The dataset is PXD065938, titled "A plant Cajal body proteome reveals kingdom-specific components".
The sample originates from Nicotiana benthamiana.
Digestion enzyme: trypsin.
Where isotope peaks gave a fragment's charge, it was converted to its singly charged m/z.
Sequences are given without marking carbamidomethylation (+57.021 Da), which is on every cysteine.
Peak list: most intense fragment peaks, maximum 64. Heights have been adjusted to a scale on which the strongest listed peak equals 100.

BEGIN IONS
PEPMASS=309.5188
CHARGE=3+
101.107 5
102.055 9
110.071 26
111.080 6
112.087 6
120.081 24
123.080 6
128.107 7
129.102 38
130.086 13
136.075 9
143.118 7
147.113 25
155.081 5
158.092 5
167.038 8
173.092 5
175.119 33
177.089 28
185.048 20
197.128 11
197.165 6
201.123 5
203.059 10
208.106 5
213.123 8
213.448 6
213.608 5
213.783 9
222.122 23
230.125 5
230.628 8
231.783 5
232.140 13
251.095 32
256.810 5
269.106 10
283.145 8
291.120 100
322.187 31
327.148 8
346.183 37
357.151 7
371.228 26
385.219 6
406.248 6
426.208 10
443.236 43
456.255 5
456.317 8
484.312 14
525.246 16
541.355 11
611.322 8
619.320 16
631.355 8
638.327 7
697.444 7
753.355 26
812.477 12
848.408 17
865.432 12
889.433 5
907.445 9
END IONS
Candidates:
* KIEIPNGR, near certain, 99%
Precursor error: +0.1 ppm
Residues the ladder does not order: K1-E3
Ion assignments: [(443.236, "y4"), (346.183, "y3"), (175.119, "y1"), (371.228, "b3"), (222.122, "y4++"), (484.312, "b4"), (232.140, "y2"), (426.208, "y4-NH3"), (102.055, "immonium E"), (456.317, "a4"), (112.087, "immonium R-NH3"), (158.092, "y1-NH3"), (213.608, "y4-NH3++"), (101.107, "a1")]